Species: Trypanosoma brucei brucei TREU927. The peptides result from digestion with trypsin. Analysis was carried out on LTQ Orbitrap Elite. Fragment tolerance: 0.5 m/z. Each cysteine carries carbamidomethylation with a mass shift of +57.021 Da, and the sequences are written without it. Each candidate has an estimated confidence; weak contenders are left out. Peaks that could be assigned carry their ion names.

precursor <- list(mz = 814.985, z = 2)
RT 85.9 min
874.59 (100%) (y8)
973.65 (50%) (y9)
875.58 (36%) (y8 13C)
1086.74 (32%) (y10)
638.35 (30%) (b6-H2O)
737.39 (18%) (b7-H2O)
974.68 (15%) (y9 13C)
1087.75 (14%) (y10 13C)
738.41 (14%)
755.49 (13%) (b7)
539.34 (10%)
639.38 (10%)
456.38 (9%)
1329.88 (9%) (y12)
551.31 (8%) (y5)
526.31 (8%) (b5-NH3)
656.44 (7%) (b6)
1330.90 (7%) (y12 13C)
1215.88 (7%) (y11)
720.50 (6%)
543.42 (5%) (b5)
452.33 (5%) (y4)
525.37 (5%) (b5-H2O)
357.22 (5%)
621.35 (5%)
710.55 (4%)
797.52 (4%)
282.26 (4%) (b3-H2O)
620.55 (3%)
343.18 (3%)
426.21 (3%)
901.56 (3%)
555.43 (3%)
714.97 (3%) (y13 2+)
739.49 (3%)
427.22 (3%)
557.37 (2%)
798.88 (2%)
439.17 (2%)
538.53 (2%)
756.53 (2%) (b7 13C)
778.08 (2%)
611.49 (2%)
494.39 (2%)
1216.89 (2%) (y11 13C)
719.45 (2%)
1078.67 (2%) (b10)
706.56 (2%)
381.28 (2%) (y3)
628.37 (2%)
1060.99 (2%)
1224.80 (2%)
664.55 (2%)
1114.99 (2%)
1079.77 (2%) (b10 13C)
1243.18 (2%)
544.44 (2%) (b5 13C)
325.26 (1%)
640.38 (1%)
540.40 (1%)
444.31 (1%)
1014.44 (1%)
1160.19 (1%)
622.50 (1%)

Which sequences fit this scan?
VTVNELVPLIVAFSK
Estimated probability: 99%
Competing matches: -

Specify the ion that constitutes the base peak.
Ion y8 is the peak at m/z 874.59: the last 8 residues (PLIVAFSK), charge 1+.

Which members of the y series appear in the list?
y3, y4, y5, y8, y9, y10, y11, y12 and y13.

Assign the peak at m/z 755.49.
The peak at m/z 755.49 comes from b7, that is, the first 7 residues (VTVNELV), charge 1+.

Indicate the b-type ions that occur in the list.
b5, b6, b7 and b10.